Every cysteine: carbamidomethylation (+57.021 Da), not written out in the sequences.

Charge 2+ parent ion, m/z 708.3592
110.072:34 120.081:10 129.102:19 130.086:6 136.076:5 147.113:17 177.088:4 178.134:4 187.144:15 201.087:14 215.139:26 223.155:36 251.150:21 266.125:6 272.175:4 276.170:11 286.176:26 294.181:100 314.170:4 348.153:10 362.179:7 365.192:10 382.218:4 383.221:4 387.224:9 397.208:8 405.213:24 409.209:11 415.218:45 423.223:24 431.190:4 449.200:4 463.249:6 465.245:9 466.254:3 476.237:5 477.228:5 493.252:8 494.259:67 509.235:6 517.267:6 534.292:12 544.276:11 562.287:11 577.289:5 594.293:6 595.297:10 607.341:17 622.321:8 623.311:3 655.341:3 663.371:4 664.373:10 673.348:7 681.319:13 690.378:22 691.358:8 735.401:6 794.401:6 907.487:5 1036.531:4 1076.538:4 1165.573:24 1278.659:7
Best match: HIEELISEGNFK
Conf.: very high
Other contenders: none
PTMs: none; Precursor error: -3.8 ppm; Explained intensity: 42%; Protein match: DUF4301 domain-containing protein (PBR_1929, D8DWA1); Organism: Segatella baroniae; Observed mass: 1414.704 Da; Residues the ladder does not order: G9-N10
Peak labels: 110.072 (Imm-H), 120.081 (Imm-F), 129.102 (y1-H2O), 130.086 (y1-NH3), 147.113 (y1), 223.155 (a2), 251.150 (b2), 276.170 (y2-H2O), 294.181 (y2), 362.179 (b3-H2O), 465.245 (y4), 476.237 (b8 2+), 509.235 (b4), 594.293 (y5), 622.321 (b5), 681.319 (y6), 735.401 (b6), 794.401 (y7), 907.487 (y8), 1036.531 (y9), 1165.573 (y10), 1278.659 (y11)

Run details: Species of origin: Segatella baroniae B14. Digestion: trypsin. Peptides were fragmented with HCD and the spectra were recorded on Q Exactive HF.